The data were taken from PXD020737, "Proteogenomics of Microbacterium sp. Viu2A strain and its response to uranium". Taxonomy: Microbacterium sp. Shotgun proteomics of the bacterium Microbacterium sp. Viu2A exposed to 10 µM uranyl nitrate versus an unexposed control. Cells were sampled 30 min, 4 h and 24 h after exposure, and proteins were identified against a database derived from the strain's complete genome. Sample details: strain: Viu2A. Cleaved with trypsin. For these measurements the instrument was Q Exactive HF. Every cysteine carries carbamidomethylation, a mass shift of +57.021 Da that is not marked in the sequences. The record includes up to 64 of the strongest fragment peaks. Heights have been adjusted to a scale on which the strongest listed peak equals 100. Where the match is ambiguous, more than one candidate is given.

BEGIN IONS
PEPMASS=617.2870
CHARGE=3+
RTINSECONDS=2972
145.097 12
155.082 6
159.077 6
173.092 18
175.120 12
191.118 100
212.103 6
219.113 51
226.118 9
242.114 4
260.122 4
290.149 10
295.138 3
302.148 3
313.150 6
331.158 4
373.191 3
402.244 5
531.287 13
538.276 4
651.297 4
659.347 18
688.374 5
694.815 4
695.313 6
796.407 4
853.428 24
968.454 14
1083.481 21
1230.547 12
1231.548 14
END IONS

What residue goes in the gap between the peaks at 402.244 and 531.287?
The gap amounts to 129.043; the matching residue is glutamate (E) at residue mass 129.043.

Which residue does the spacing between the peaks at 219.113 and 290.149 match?
That is a gap of 71.036, so it matches alanine (A) (residue mass 71.037).

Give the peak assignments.
175.12: y1, 402.24: y3, 531.29: y4, 659.35: y5, 796.41: y6, 853.43: y7, 968.45: y8, 1083.48: y9, 1230.55: y10, 651.30: y11(2+), 694.82: y12(2+), 219.11: b2, 290.15: b3, 373.19: b4-18, 191.12: a2, 145.10: int AT-28, 155.08: int AT-18, 159.08: int AS, 173.09: int AT, 242.11: int TAS-18, 260.12: int TAS, 695.31: y12(2+)+i, 1231.55: y10+i

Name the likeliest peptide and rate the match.
1) AFATASAFDDGHQEQVR (0.99)